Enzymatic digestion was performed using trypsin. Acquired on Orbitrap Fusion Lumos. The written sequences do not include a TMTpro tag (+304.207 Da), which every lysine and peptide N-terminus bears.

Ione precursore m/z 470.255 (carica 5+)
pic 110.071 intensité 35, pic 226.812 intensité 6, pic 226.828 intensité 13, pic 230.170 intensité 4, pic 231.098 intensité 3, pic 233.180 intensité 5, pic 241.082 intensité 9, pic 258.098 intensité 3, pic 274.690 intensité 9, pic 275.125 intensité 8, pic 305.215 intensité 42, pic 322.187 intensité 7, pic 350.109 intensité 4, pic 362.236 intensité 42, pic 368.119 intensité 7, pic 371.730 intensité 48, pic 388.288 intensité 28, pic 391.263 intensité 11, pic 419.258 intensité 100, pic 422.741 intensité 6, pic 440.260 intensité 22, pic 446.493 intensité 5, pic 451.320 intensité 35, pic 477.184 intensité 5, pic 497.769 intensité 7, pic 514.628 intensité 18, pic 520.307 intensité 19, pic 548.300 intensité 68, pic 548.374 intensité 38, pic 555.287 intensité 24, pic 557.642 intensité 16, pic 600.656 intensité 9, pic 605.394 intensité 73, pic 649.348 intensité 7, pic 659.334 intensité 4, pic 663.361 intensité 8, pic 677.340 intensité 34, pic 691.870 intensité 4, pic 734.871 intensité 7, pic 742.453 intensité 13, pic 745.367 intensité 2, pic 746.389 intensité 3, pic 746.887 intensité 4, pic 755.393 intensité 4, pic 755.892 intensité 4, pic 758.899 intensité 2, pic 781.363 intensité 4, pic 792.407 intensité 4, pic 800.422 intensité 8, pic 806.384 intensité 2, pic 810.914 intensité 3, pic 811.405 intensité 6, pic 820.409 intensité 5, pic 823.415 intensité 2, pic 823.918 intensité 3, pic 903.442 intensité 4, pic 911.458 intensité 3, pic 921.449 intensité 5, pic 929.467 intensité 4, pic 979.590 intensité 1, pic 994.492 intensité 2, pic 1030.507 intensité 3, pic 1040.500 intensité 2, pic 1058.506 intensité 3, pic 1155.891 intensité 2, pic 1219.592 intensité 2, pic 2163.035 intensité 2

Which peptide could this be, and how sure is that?
GGEEEKDDHHGPK
Match probability: 99%
Lower-ranked matches: -

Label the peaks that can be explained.
110.071: imm. H, 274.690: y2²⁺, 275.125: internal HH, 305.215: cleaved tag, 362.236: b1, 368.119: internal DDH, 371.730: y4²⁺, 391.263: a2, 419.258: b2, 440.260: y5²⁺, 451.320: y1, 497.769: y6²⁺, 514.628: y8³⁺, 520.307: a3, 548.300: b3, 548.374: y2, 555.287: y7²⁺, 557.642: y9³⁺, 600.656: y10³⁺, 605.394: y3, 649.348: a4, 659.334: b4-H2O, 663.361: internal KDD, 677.340: b4, 734.871: b8²⁺, 742.453: y4, 792.407: internal EKDD, 800.422: internal KDDH, 806.384: b5

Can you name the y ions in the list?
y1, y2, y3, y4, y5, y6, y7, y8, y9 and y10.